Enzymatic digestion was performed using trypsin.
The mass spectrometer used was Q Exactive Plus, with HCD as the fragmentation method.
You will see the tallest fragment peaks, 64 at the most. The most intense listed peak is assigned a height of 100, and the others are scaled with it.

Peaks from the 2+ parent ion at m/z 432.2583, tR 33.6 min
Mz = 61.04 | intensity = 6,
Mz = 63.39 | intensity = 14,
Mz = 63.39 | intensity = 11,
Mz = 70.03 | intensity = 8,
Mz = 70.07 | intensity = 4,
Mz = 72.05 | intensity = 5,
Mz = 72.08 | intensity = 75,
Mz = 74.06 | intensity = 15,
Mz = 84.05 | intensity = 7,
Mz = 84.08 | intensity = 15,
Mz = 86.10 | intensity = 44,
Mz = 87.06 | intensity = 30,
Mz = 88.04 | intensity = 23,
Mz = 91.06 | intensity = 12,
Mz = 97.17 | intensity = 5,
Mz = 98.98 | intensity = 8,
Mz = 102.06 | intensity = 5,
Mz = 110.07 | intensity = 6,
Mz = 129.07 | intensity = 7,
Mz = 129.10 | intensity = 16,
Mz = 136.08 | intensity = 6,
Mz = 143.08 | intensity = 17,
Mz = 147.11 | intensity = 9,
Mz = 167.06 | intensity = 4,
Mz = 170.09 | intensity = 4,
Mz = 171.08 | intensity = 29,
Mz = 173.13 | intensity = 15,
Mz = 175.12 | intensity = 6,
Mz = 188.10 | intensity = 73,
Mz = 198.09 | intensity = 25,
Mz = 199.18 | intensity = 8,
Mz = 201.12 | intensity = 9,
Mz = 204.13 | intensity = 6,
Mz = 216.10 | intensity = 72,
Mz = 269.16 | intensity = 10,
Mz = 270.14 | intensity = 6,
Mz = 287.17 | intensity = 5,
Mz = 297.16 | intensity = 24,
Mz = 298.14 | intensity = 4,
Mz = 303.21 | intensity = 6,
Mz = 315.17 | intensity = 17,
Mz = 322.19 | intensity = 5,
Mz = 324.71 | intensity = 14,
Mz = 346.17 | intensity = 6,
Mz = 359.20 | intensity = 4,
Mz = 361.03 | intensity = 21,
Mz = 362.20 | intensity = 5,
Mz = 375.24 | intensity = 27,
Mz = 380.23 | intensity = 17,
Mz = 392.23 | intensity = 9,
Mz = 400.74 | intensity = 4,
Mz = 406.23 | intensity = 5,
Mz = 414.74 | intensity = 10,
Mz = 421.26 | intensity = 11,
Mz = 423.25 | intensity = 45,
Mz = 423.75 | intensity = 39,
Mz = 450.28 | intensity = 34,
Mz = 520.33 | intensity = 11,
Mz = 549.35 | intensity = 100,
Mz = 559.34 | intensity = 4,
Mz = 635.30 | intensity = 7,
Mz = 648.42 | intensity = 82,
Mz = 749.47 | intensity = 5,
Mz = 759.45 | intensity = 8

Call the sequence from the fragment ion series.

Neutral precursor mass: 862.502 Da, from m/z 432.2583 at charge 2+.

With water plus a proton (19.018) as the starting point, the y ladder from the C-terminus reads:
y1 147.11: +128.09 = K
y2 303.21: +156.10 = R
y3 450.28: +147.07 = F
y4 549.35: +99.07 = V
y5 648.42: +99.07 = V
y6 749.47: +101.05 = T
What is left from the last y ion to MH+: 114.04 = N

Here is the b series, read from the N-terminus and starting from a proton (1.007):
b2 216.10: +215.09 = a gap that could be N + T, or Q + S
b3 315.17: +99.07 = V

The match is NTVVFRK (calculated mass 862.502 Da).

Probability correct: 0.99
Fragment matches: 72.08 [immonium V], 74.06 [immonium T], 84.08 [immonium K-NH3], 87.06 [a1], 129.10 [y1-H2O], 147.11 [y1], 173.13 [internal TV-CO], 188.10 [a2], 198.09 [b2-H2O], 201.12 [internal TV], 216.10 [b2], 287.17 [a3], 297.16 [b3-H2O], 298.14 [b3-NH3], 303.21 [y2], 315.17 [b3], 324.71 [y5^2], 359.20 [b6^2], 375.24 [y6^2], 423.25 [p-H2O^2], 423.75 [p-NH3^2], 450.28 [y3], 549.35 [y4], 648.42 [y5], 749.47 [y6]